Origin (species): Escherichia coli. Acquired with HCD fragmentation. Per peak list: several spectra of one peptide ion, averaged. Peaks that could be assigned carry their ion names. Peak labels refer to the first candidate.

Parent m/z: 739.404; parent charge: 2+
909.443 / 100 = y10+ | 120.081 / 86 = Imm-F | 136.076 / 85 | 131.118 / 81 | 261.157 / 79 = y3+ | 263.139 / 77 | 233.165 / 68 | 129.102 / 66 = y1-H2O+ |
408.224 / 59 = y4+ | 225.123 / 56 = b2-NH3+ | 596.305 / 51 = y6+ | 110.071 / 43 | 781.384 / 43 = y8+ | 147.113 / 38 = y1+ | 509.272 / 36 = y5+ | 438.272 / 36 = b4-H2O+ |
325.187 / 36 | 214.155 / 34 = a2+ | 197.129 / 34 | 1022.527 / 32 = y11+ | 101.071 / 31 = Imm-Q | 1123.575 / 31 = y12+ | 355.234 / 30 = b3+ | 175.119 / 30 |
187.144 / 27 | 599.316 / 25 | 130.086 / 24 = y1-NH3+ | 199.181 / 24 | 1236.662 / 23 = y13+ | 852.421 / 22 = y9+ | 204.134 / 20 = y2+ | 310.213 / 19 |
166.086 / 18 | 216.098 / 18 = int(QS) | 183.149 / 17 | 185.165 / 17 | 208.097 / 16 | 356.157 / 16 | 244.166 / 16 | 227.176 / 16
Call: IQLTIGAGQSTFGGK
Chance of being right: 0.99
Backbone bonds with an ion: 12 of 14 | Species: Escherichia coli | Residues whose order the peaks leave open: I1-Q2, G8-Q9